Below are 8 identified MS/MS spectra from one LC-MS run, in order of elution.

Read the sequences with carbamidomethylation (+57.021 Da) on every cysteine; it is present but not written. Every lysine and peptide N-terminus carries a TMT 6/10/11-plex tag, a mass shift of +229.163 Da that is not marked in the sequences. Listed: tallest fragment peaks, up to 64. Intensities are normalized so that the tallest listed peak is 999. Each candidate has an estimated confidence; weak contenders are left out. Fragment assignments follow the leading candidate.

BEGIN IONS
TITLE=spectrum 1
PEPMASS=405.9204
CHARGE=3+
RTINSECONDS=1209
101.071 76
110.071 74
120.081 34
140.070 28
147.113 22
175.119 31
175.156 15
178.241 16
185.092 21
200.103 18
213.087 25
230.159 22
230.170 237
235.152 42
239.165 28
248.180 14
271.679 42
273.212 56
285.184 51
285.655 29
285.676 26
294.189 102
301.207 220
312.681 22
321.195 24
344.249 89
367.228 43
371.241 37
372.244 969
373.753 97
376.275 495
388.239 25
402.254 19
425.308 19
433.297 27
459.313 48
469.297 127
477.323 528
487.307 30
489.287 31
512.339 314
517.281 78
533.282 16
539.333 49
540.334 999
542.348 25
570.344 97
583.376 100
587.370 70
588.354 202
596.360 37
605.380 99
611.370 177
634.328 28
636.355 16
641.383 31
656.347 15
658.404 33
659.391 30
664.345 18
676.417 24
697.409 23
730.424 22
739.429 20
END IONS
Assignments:
- 101.071: imm(Q)
- 200.103: int(AQ)
- 230.159: y2-H2O 2+
- 230.170: whole tag
- 239.165: y2 2+
- 273.212: a1
- 294.189: y3-H2O 2+
- 301.207: b1
- 344.249: a2
- 372.244: b2
- 376.275: y1
- 459.313: y2-H2O
- 469.297: b3
- 477.323: y2
- 512.339: a4
- 540.334: b4
- 583.376: a5
- 587.370: y3-H2O
- 588.354: y3-NH3
- 605.380: y3
- 611.370: b5
- 658.404: y4-H2O
- 659.391: y4-NH3
- 676.417: y4
- 730.424: y5-NH3
- 739.429: b6
Proposed sequence: AAPAAQTK
P(correct): 99%
Lower-ranked matches: none close

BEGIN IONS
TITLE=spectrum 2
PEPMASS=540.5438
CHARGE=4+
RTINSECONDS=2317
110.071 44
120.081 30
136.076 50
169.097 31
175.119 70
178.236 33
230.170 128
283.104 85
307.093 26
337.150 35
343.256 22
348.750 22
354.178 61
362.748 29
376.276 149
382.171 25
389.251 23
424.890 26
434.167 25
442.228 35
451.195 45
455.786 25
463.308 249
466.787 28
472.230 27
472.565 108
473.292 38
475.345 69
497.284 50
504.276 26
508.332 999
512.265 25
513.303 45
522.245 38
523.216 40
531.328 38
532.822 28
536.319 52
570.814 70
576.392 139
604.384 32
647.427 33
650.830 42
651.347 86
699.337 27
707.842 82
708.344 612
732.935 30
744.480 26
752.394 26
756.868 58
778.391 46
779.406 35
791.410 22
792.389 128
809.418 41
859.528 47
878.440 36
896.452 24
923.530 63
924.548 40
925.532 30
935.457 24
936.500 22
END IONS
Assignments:
- 110.071: imm(H)
- 230.170: whole tag
- 362.748: b2 2+
- 376.276: y1
- 455.786: b3 2+
- 463.308: y2
- 472.565: b7 3+
- 513.303: b4 2+
- 570.814: b5 2+
- 576.392: y3
- 647.427: y4
- 650.830: b6 2+
- 699.337: b7-H2O 2+
- 708.344: b7 2+
- 744.480: y5
- 756.868: b8 2+
- 792.389: b9 2+
Proposed sequence: KHWDDCDPALSK
P(correct): 99%
Lower-ranked matches: none close

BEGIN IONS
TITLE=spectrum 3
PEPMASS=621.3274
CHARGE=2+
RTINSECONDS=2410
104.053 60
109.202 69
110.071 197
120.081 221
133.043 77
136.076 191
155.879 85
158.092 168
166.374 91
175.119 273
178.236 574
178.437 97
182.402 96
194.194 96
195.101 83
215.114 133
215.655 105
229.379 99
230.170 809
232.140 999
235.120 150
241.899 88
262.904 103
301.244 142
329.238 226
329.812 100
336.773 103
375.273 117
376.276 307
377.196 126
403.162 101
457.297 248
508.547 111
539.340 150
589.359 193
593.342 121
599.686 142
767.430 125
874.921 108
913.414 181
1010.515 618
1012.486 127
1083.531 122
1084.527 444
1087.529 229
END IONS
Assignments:
- 120.081: imm(F)
- 136.076: imm(Y)
- 158.092: y1-NH3
- 175.119: y1
- 215.114: y2-NH3
- 230.170: whole tag
- 232.140: y2
- 301.244: a1
- 329.238: b1
- 457.297: b2
- 767.430: b4
- 913.414: y7
- 1010.515: b6
Proposed sequence: VQYFQDGR
P(correct): 98%
Lower-ranked matches: none close

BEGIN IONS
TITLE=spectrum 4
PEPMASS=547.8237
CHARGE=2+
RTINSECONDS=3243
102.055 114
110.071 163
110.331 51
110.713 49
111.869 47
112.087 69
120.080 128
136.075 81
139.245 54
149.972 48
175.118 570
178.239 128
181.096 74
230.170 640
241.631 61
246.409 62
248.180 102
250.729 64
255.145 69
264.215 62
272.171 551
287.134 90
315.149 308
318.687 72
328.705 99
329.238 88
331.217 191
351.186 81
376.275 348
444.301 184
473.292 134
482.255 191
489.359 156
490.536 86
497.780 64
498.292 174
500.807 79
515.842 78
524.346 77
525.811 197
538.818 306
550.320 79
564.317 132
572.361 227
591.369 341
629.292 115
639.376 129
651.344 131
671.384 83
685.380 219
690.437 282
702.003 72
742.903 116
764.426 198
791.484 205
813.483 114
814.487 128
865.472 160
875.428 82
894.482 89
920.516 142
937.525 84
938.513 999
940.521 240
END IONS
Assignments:
- 102.055: imm(E)
- 112.087: imm(R-NH3)
- 120.080: imm(F)
- 175.118: y1
- 230.170: whole tag
- 287.134: y2-NH3
- 331.217: b1
- 444.301: b2
- 538.818: p-H2O 2+
- 591.369: b3
- 651.344: y5
- 690.437: b4
- 764.426: y6
- 791.484: b5
Proposed sequence: TLFVTER
P(correct): 98%
Lower-ranked matches: none close

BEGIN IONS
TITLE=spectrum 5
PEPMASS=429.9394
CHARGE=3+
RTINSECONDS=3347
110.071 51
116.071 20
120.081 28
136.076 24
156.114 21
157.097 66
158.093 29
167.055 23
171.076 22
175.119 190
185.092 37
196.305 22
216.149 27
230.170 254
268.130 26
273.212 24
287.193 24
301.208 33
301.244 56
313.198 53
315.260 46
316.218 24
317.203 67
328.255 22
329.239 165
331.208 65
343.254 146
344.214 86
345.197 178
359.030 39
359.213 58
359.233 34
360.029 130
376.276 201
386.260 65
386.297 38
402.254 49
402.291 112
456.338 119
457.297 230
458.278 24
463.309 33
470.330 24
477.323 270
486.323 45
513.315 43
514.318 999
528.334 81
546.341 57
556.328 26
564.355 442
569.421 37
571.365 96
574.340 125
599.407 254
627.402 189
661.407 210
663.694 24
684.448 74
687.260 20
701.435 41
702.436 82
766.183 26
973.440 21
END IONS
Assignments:
- 157.097: int(PS-CO)
- 185.092: int(PS)
- 230.170: whole tag
- 287.193: b1
- 316.218: a2
- 331.208: y4 2+
- 344.214: b2
- 376.276: y1
- 457.297: b3
- 477.323: y2
- 486.323: a4
- 514.318: b4
- 546.341: y3-H2O
- 564.355: y3
- 599.407: a5
- 627.402: b5
- 661.407: y4
Proposed sequence: GGLGLPSTK
P(correct): 99%
Lower-ranked matches: none close

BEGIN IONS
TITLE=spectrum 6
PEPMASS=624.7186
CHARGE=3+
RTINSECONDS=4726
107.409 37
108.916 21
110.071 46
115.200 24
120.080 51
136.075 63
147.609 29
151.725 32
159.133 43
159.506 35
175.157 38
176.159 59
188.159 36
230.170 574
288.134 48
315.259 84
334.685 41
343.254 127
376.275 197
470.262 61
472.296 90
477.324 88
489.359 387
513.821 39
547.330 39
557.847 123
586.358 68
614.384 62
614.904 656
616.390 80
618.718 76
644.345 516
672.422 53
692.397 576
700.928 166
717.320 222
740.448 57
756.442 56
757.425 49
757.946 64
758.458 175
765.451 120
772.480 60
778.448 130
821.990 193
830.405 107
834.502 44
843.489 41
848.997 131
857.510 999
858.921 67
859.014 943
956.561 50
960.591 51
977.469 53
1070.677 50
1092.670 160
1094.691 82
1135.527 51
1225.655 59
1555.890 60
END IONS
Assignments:
- 230.170: whole tag
- 315.259: a1
- 343.254: b1
- 376.275: y1
- 472.296: b2
- 489.359: y2
- 557.847: b6 2+
- 586.358: b7 2+
- 614.904: y7 2+
- 618.718: p-H2O 3+
- 644.345: b4
- 672.422: y8 2+
- 692.397: b9 2+
- 700.928: y9 2+
- 740.448: y5-H2O
- 756.442: y10-H2O 2+
- 757.425: b5
- 758.458: y5
- 765.451: y10 2+
Proposed sequence: LEGDLKGPDLK
P(correct): 99%
Lower-ranked matches: none close

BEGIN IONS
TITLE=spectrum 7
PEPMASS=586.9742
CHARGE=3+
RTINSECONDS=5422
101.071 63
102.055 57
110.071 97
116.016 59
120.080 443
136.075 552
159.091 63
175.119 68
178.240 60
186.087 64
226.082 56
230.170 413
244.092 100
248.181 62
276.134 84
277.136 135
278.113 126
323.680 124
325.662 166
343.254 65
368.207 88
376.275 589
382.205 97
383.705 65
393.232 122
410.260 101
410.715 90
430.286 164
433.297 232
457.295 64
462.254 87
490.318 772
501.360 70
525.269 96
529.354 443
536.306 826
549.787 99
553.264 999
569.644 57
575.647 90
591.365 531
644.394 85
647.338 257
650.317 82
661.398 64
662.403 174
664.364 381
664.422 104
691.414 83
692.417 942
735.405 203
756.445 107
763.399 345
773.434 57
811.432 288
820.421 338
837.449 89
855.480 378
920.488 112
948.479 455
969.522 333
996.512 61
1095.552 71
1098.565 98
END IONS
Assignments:
- 101.071: imm(Q)
- 120.080: imm(F)
- 136.075: imm(Y)
- 186.087: int(GQ)
- 230.170: whole tag
- 276.134: int(QF)
- 376.275: y1
- 393.232: b1
- 525.269: a2
- 536.306: y2
- 553.264: b2
- 647.338: y3-NH3
- 650.317: b3
- 664.364: y3
- 735.405: a4
- 763.399: b4
- 811.432: y4
- 820.421: b5
- 920.488: a6
- 948.479: b6
- 996.512: y6
- 1095.552: b7
Proposed sequence: YCPLGQFQCK
P(correct): 99%
Lower-ranked matches: none close
Probable co-eluting peptide: ISVYYNEATGGK [z=3] - b2 430.286, y2 433.297, y3 490.318, b3 529.354, y4 591.365, y5 662.403, b4 692.417, b5 855.480, b6 969.522, b7 1098.565

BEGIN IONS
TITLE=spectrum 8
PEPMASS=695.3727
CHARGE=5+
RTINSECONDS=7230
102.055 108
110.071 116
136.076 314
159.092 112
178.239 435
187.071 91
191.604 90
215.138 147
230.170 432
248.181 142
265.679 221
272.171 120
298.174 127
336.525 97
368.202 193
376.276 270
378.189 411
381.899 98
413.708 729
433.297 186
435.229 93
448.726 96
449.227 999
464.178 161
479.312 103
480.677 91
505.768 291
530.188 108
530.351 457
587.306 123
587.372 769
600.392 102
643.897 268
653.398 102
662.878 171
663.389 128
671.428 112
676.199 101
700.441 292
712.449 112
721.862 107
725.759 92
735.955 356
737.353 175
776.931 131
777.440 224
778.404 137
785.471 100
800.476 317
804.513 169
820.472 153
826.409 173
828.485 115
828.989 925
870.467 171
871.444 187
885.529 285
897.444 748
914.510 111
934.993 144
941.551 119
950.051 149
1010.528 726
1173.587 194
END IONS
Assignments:
- 102.055: imm(E)
- 110.071: imm(H)
- 136.076: imm(Y)
- 187.071: int(GE)
- 230.170: whole tag
- 265.679: y3 2+
- 298.174: b3 2+
- 376.276: y1
- 378.189: b4 2+
- 413.708: b5 2+
- 433.297: y2
- 449.227: b6 2+
- 464.178: int(YGNE)
- 505.768: b7 2+
- 530.351: y3
- 587.306: b8 2+
- 587.372: y4
- 600.392: int(LKE)
- 643.897: y8 2+
- 671.428: int(EALK)
- 700.441: y9 2+
- 735.955: y10 2+
- 737.353: b11 2+
- 800.476: y6
- 820.472: y12-NH3 2+
- 826.409: b5
- 828.989: y12 2+
- 885.529: y13 2+
- 897.444: b6
- 950.051: y14 2+
- 1010.528: b7
- 1173.587: b8
Proposed sequence: HIDCAAIYGNETEIGEALKENVGPGK
P(correct): 99%
Lower-ranked matches: none close

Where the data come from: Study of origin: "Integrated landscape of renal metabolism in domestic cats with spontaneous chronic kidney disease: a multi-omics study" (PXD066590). The material is from Felis catus. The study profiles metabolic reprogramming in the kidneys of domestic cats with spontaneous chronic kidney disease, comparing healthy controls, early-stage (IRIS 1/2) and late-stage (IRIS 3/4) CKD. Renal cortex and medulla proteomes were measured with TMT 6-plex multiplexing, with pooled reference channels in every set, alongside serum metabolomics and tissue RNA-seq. Conditions of this sample: material: kidney medulla. Digested with trypsin. Mass spectrometer: Orbitrap Fusion Lumos.